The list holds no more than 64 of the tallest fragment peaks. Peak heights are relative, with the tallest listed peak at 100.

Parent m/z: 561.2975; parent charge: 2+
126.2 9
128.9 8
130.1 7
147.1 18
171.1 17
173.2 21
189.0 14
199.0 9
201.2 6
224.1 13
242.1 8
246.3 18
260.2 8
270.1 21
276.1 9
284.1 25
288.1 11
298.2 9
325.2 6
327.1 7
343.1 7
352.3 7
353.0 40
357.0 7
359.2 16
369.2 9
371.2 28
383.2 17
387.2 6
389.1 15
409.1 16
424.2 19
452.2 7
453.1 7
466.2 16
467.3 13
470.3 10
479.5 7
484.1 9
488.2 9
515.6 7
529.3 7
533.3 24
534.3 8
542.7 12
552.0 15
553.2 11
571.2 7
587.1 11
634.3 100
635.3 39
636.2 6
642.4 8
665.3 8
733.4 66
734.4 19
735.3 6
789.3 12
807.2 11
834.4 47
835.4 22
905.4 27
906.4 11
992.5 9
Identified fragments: 147.1 (y1); 246.3 (y2); 276.1 (y5^2+); 357.0 (b3); 383.2 (y7^2+); 452.2 (b4-18); 470.3 (b4); 533.3 (y5-18); 534.3 (y5-18 isotope); 571.2 (b5); 642.4 (b6); 789.3 (b7)
Ranked matches: {"(+42.01)-EKGITAM(+15.99)SVK": "95%", "EK(+42.01)GITAM(+15.99)SVK": "5%"}
PTMs: acetylation on the N-terminus and oxidation on M7
Elemental formula: C47H84N12O17S
Calculated monoisotopic mass: 1120.5798 Da
Explained intensity: 15%
Observed mass: 1120.580 Da

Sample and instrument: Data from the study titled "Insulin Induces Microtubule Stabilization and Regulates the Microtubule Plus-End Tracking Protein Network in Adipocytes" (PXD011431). Species in the dataset: Rattus norvegicus and Mus musculus. Low-resolution MS/MS; allow 0.5 m/z on fragment masses.